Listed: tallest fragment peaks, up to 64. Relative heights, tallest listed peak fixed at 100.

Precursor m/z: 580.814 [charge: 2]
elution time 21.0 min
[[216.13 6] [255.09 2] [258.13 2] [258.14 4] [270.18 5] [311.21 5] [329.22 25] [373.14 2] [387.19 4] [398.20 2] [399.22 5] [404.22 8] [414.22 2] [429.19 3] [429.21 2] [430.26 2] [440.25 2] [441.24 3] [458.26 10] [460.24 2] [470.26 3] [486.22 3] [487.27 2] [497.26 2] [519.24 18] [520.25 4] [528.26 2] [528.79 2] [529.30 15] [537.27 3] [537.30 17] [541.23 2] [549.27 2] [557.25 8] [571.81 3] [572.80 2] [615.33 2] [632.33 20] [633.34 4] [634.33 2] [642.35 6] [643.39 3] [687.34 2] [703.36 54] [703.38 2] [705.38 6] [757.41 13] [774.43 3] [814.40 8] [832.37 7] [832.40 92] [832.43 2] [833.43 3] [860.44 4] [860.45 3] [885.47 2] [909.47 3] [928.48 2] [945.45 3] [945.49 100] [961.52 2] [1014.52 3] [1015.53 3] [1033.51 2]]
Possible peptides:
- SKIEALDQEK | 99%
Mods: none
Matched intensity: 76%
Bond coverage: 9 of 9
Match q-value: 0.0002
Protein: Uncharacterized protein (NEF87_004556, A0ABY6I0C3)
Location: 184-193
Organism: Candidatus Lokiarchaeum
Neutral mass: 1159.613 Da
Order not shown by the fragments: none
Assigned peaks: y3 404.22 | y4 519.24 | y5 632.33 | y6 703.36 | y7 832.40 | y8 945.49 | y9++ 537.30 | b3 329.22 | b4 458.26 | b5 529.30 | b7 757.41 | b8 885.47 | b9 1014.52 | y3-NH3 387.19 | y7-H2O 814.40 | y9-NH3++ 528.79 | b3-H2O 311.21 | b4-H2O 440.25 | b4-NH3 441.24 | precursor-H2O++ 571.81 | internal DQE 373.14 | internal LDQE 486.22 | b9 M+1 1015.53

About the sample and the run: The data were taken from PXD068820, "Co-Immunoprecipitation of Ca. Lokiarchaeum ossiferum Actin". This sample is of Candidatus Lokiarchaeum ossiferum origin. Sample details: material: formaldehyde-crosslinked cell lysate; treatment: IgG beads (control); extract: immunoprecipitation, on-bead digest. Protein digestion was performed with trypsin. The mass spectrometer was timsTOF HT.